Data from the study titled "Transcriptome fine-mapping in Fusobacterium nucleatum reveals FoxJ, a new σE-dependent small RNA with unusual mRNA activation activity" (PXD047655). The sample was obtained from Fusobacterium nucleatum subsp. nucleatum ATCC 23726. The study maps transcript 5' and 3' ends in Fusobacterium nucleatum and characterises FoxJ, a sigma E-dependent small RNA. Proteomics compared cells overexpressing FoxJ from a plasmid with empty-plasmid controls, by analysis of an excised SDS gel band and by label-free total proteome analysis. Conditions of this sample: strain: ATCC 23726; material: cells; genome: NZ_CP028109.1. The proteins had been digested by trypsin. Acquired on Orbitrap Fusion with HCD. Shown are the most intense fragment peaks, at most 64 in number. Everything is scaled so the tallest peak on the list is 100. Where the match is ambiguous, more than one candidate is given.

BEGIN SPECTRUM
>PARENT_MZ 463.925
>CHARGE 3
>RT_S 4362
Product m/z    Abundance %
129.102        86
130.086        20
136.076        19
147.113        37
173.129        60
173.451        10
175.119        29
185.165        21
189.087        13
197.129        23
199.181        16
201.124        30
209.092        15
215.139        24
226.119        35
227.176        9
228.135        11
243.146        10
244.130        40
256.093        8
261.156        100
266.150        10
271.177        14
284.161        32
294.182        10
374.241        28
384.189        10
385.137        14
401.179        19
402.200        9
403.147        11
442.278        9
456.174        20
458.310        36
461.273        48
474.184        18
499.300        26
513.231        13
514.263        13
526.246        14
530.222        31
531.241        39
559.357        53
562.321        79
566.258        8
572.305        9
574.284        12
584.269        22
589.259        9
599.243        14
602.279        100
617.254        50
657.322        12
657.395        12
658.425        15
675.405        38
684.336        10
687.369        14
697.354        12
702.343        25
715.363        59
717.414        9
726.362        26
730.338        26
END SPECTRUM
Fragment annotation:
mz,ion
147.113,y1
261.156,y2
374.241,y3
461.273,y4
562.321,y5
675.405,y6
244.130,b2
402.200,b4
531.241,b5
602.279,b6
715.363,b7
129.102,y1-H2O
130.086,y1-NH3
243.146,y2-H2O
657.395,y6-H2O
226.119,b2-H2O
384.189,b4-H2O
513.231,b5-H2O
584.269,b6-H2O
697.354,b7-H2O
574.284,a6
687.369,a7
173.129,int SI-CO
189.087,int TS
197.129,int LT-H2O
199.181,int LL-CO
201.124,int SI
215.139,int LT
227.176,int LL
228.135,int IN
403.147,int N[Deamidated]GTE
Top candidate: KN[Deamidated]GTEALLTSINK, tentative
Observed mass: 1388.753 Da